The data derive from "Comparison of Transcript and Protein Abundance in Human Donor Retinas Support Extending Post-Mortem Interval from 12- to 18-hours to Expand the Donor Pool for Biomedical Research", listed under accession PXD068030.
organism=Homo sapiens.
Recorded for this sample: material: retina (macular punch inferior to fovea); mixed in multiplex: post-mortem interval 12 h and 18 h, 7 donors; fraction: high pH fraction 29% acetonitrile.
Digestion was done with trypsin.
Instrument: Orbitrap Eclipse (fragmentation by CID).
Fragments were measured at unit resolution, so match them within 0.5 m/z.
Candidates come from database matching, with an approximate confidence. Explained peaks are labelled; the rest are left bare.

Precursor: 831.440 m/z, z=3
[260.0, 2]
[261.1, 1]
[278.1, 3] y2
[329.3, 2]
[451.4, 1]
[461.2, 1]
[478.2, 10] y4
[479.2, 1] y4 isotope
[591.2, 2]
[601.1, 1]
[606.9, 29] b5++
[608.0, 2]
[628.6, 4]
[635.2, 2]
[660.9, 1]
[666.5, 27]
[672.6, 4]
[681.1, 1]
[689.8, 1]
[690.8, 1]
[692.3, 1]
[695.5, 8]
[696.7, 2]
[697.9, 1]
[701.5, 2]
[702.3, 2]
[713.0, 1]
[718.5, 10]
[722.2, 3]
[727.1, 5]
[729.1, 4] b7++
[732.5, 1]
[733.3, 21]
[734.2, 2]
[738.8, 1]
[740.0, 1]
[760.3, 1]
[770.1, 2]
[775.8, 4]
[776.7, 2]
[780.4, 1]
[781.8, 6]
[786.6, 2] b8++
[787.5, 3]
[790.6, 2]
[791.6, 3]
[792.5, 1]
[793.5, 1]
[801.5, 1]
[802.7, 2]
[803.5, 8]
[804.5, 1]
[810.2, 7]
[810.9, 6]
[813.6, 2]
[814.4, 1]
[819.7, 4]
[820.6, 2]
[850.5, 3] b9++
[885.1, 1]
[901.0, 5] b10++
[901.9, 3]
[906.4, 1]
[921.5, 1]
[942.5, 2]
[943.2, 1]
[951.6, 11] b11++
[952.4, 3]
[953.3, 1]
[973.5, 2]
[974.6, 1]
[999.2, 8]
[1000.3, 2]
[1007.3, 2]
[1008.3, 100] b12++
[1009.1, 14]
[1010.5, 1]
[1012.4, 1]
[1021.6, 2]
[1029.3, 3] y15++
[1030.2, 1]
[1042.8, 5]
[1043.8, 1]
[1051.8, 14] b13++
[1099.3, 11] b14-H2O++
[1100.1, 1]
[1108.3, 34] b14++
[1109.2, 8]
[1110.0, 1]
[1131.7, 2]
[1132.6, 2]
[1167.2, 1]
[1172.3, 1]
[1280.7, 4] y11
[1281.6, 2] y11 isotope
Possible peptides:
  [TMTpro]-MQTDK[TMTpro]PFDQTTISLQM (prob. 99%)
Modified residues: a TMTpro tag on the N-terminus and a TMTpro tag on K5
Formula: C96[13C]14H180N22[15N]4O34S2
Calculated monoisotopic mass: 2491.2948 Da
Matched intensity: 49%
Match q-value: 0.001
Organism: Homo sapiens
Precursor neutral mass: 2491.298 Da
Cleavage: one end was not made by the enzyme
Residues whose order the peaks leave open: Q2-K5, P6-F7, Q15-M16